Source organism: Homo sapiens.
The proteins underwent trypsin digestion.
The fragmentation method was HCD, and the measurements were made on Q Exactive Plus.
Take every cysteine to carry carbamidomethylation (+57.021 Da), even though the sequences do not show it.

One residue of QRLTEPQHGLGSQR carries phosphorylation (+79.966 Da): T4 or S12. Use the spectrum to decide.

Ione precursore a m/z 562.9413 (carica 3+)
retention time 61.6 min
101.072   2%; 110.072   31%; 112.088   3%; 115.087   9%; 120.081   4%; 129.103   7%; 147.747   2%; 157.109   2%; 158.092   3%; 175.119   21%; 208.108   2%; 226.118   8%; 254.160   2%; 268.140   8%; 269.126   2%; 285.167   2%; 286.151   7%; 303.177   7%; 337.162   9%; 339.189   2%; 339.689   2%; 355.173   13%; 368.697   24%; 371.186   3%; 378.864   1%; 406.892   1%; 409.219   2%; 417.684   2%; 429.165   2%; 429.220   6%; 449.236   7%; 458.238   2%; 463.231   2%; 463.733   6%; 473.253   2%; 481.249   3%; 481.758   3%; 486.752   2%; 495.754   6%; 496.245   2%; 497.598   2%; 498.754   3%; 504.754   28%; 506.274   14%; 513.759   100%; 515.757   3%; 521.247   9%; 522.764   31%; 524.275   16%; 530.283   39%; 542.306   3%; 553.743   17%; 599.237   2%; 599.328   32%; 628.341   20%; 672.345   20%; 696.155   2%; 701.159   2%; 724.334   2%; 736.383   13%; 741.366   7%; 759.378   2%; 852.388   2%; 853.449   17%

b9++ at 524.275, b5 at 628.341 and b7 at 853.449 can be explained by S12 but not by T4. Site: S12. Peptide: QRLTEPQHGLGS(+79.97)QR.

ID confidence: 99%
Fragment ions: y1 at 175.12, y2 at 303.18, y7++ at 417.68, b2 at 285.17, b5 at 628.34, b7 at 853.45, b8++ at 495.75, b9++ at 524.28, y1-H2O at 157.11, y1-NH3 at 158.09, y2-NH3 at 286.15, y4-H3PO4 at 429.22, y5-H3PO4 at 542.31, y6-H3PO4 at 599.33, y7-H3PO4 at 736.38, y7-H3PO4++ at 368.70, y9-H3PO4++ at 481.25, b2-NH3 at 268.14, b8-H2O++ at 486.75, b9-NH3++ at 515.76, a1 at 101.07, precursor-H3PO4+++ at 530.28, internal-PQ at 226.12, immonium H at 110.07, immonium R-NH3 at 112.09